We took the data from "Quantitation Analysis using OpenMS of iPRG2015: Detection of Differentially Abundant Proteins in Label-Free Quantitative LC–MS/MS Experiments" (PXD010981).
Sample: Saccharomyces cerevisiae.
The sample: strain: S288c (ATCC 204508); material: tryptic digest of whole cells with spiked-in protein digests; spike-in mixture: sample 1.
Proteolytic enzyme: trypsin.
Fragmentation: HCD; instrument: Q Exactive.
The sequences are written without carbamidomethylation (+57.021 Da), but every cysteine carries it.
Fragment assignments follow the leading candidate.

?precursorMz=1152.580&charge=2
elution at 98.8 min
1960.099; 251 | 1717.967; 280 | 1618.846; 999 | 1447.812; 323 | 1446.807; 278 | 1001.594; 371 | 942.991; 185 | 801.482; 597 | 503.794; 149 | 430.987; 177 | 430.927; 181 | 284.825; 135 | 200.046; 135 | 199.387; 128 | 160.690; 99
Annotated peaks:
801.482 y7
1001.594 y9 +TV
1446.807 y14
1618.846 y16 +GD
1447.812 y14 iso1
Candidate peptides:
- VQDDEVGDGTTSVTVLSAELLR	tentative